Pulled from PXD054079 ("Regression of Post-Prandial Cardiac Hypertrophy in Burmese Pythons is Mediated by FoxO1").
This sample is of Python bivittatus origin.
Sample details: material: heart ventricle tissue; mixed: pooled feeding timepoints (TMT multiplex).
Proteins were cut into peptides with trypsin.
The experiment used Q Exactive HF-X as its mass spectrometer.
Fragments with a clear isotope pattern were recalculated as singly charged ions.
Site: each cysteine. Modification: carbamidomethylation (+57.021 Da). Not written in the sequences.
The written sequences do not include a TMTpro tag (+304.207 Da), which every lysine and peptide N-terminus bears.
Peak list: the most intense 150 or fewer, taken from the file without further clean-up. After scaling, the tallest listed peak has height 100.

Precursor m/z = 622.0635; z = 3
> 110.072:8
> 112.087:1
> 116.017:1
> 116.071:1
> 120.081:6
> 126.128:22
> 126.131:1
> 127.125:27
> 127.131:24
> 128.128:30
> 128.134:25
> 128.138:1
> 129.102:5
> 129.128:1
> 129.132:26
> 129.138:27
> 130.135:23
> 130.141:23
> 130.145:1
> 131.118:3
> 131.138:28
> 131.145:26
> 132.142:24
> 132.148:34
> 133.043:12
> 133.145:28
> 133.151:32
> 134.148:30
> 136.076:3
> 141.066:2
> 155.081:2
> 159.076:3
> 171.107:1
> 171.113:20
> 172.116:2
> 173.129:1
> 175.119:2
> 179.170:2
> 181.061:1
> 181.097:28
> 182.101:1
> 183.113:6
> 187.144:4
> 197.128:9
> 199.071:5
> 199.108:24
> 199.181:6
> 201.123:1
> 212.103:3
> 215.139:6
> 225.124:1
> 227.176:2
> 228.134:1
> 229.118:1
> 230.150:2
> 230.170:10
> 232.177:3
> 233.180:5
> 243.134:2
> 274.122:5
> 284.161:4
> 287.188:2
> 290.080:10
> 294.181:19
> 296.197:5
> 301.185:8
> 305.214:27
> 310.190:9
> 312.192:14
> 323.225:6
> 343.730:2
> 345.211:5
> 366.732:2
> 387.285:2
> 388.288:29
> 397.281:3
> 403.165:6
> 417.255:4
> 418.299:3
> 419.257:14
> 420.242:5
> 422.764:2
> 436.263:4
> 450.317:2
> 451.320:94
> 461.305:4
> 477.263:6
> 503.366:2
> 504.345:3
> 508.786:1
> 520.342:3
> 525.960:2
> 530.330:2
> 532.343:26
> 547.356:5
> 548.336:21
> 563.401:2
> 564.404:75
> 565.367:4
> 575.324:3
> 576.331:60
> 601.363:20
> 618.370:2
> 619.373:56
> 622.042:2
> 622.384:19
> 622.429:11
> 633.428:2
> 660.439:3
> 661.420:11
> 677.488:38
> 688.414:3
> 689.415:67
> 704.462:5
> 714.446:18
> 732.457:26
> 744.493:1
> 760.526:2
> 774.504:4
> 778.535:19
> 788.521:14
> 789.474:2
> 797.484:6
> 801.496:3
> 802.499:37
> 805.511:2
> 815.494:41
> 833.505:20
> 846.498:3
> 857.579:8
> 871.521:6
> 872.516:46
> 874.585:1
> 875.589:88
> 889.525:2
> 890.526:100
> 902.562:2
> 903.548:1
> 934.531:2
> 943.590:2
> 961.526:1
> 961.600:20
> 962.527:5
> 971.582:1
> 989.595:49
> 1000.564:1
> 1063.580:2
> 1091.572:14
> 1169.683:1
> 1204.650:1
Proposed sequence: NLSLTGVPTLLK [99%]
Mods: only the fixed ones
Formula: C73[13C]14H152N16[15N]4O23
Error: -0.2 ppm
Bonds covered: 11 of 11
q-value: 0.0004
Protein: Thioredoxin domain-containing protein 17 (TXNDC17, A0A9F2N5E9)
Protein positions: 88-99
Residues the ladder does not order: none
Assignments:
mz,ion
451.32,y1
564.40,y2
677.49,y3
778.54,y4
875.59,y5
419.26,b1
532.34,b2
619.37,b3
732.46,b4
833.51,b5
890.53,b6
989.60,b7
760.53,y4-18
857.58,y5-18
601.36,b3-18
714.45,b4-18
815.49,b5-18
872.52,b6-18
971.58,b7-18
1169.68,b9-18
504.35,a2
704.46,a4
805.51,a5
961.60,a7
141.07,int TG-18
159.08,int TG
171.11,int PT-28
173.13,int LS-28
181.10,int PT-18
183.11,int LS-18
187.14,int LT-28
197.13,int VP
199.11,int PT
199.18,int LL-28
201.12,int LS
215.14,int LT
227.18,int LL
294.18,int PTL-18
312.19,int PTL
305.21,cleaved tag
126.13,reporter ion
126.13,reporter ion
127.13,reporter ion
127.13,reporter ion
128.13,reporter ion
128.13,reporter ion
128.14,reporter ion
129.13,reporter ion
129.13,reporter ion
129.14,reporter ion
130.14,reporter ion
130.14,reporter ion
130.15,reporter ion
131.14,reporter ion
131.15,reporter ion
132.14,reporter ion
132.15,reporter ion
133.15,reporter ion
133.15,reporter ion
134.15,reporter ion
172.12,int PT-28+i
182.10,int PT-18+i